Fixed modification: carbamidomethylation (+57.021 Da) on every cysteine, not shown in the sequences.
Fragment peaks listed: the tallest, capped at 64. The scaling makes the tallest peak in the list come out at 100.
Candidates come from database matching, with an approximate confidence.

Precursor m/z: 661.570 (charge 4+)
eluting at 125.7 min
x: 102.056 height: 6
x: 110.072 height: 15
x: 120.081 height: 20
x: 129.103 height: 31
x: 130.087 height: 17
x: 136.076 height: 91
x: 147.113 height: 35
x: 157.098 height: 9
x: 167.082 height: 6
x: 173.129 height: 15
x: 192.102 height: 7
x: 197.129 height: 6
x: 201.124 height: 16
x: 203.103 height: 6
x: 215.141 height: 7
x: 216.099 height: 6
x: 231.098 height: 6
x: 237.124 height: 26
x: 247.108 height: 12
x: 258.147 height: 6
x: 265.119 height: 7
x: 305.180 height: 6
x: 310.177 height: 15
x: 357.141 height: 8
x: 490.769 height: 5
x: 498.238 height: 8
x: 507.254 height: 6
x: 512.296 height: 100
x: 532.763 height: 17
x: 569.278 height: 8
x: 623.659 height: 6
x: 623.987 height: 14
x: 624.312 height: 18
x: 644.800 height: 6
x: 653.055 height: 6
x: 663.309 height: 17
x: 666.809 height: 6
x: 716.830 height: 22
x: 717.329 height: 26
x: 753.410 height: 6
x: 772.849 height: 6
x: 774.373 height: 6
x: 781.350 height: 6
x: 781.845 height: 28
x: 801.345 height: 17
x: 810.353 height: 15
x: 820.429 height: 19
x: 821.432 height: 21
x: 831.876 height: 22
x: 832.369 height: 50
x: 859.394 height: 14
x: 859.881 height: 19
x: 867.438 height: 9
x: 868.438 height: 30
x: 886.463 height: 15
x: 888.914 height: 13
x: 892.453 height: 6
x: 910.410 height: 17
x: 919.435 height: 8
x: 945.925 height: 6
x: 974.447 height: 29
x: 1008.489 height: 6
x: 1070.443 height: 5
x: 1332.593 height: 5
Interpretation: ARVANPSGNLTETYVQ(deam)DRGDGMYK
ID confidence: firm, 99%
Calculated monoisotopic mass: 2642.2395 Da | Matched intensity: 56% | Protein: Filamin-A (FLNA, P21333) | Residues: 1295-1318 | Species: Homo sapiens | Neutral mass: 2642.251 Da | Order not shown by the fragments: A1-N5, Y14-V15, Q16-D20, G21-M22
Annotated peaks:
m/z 102.056: imm. E
m/z 129.103: y1-H2O
m/z 130.087: y1-NH3
m/z 136.076: imm. Y
m/z 147.113: y1
m/z 197.129: internal-LT-H2O
m/z 203.103: internal-TE-CO
m/z 215.141: internal-LT
m/z 231.098: internal-TE
m/z 237.124: internal-TY-CO
m/z 247.108: internal-TY-H2O
m/z 265.119: internal-TY
m/z 305.180: b6++
m/z 310.177: y2
m/z 490.769: b10++
m/z 498.238: y4
m/z 512.296: b5
m/z 666.809: y11++
m/z 717.329: y12++
m/z 753.410: b8
m/z 772.849: y13-H2O++
m/z 781.845: y13++
m/z 832.369: y14++
m/z 867.438: b9
m/z 888.914: y15++
m/z 945.925: y16++
m/z 974.447: y17++
m/z 1070.443: y9
m/z 1332.593: y11

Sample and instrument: Biological source: Homo sapiens. Sample conditions: material: cells; extract: HLA class I bound peptides (immunoprecipitation); fraction: SCX fraction 2. Fragmented by HCD.